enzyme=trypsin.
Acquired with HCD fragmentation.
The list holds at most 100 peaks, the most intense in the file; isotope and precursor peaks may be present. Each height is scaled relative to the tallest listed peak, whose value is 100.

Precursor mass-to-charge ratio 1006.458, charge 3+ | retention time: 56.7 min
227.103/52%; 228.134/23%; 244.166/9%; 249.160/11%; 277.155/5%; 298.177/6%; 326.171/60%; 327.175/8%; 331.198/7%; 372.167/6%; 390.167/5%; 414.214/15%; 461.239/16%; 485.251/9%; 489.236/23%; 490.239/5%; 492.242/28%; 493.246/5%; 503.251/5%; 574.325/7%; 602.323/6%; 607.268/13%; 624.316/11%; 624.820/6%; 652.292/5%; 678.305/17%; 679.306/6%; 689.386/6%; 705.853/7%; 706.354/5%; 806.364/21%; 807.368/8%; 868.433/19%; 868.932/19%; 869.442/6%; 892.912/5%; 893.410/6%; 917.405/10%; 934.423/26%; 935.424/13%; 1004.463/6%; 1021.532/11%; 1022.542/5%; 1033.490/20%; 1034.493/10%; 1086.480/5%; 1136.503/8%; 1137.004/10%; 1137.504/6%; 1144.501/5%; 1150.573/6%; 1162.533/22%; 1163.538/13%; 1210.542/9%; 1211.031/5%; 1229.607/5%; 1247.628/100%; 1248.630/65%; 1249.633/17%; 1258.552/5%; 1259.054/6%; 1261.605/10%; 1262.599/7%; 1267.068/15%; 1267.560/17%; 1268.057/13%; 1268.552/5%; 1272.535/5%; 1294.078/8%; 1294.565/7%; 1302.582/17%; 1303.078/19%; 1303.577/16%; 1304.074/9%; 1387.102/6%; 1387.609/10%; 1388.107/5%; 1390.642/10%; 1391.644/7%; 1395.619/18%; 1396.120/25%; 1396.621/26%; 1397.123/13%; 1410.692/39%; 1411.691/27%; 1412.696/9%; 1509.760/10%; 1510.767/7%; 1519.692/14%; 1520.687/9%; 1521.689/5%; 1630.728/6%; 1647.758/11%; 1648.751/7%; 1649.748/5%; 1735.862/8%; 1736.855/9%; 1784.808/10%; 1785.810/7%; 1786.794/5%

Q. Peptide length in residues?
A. Residue count: 25.

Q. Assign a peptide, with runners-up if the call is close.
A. NIWANFTEEQHQEEVEVQQADTSER (secure, 99%)

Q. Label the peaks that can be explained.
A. y(4) (492.242), y(5) (607.268), y(6) (678.305), y(7) (806.364), y(8) (934.423), y(9) (1033.490), y(10) (1162.533), y(11) (1261.605), y(12) (1390.642), y(13) (1519.692), y(14) (1647.758), y(15) (1784.808), y(15)²⁺ (892.912), y(19)²⁺ (1136.503), y(21)²⁺ (1267.068), y(22)²⁺ (1302.582), y(23)²⁺ (1395.619), b(2) (228.134), b(3) (414.214), b(4) (485.251), y(8)-NH3 (917.405), y(14)-NH3 (1630.728), y(21)-NH3²⁺ (1258.552), internal WAN (372.167), y(4) M+1 (493.246), y(6) M+1 (679.306), y(7) M+1 (807.368), y(15)²⁺ M+1 (893.410), y(8) M+1 (935.424), y(9) M+1 (1034.493), y(19)²⁺ M+1 (1137.004), y(19)²⁺ M+2 (1137.504), y(10) M+1 (1163.538), y(21)-NH3²⁺ M+1 (1259.054), y(11) M+1 (1262.599), y(21)²⁺ M+1 (1267.560), y(21)²⁺ M+2 (1268.057), y(21)²⁺ M+3 (1268.552), y(22)²⁺ M+1 (1303.078), y(22)²⁺ M+2 (1303.577), y(22)²⁺ M+3 (1304.074), y(12) M+1 (1391.644), y(23)²⁺ M+1 (1396.120), y(23)²⁺ M+2 (1396.621), y(23)²⁺ M+3 (1397.123), y(13) M+1 (1520.687), y(13) M+2 (1521.689), y(14) M+1 (1648.751), y(14) M+2 (1649.748), y(15) M+1 (1785.810)
Probable second peptide in the scan: YLPEVYPEGFQGTSLSPK/2 at m/z 1006.51, with y(2) (244.166), b(2) (277.155), y(3) (331.198), b(4) (503.251), b(5) (602.323), y(7) (689.386), y(10) (1021.532), y(11) (1150.573), y(12) (1247.628), y(13) (1410.692), y(14) (1509.760), y(16) (1735.862)